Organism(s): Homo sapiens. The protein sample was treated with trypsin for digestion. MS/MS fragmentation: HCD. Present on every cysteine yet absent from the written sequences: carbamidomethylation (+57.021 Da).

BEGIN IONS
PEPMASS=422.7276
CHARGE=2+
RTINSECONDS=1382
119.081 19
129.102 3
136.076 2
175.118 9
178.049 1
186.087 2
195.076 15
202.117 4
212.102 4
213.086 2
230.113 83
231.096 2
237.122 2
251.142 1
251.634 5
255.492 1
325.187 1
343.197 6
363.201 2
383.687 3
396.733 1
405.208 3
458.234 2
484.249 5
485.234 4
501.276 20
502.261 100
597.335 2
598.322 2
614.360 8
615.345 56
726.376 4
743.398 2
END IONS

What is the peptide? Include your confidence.
TQIPTQ[+0.9840]R
Estimated confidence: near certain, 99%

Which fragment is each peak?
y1 = 175.12, a2 = 202.12, b2-H2O = 212.10, b2-NH3 = 213.09, b2 = 230.11, int(TQ[+0.9840]) = 231.10, y4(2+) = 251.63, b3-H2O = 325.19, b3 = 343.20, y6-H2O(2+) = 363.20, y3 = 405.21, y4-H2O = 484.25, y4-NH3 = 485.23, y4 = 502.26, y5-H2O = 597.34, y5-NH3 = 598.32, y5 = 615.35, y6-NH3 = 726.38, y6 = 743.40

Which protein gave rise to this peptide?
Proteasome subunit alpha type-1 (PSMA1, P25786), residues 116 to 122.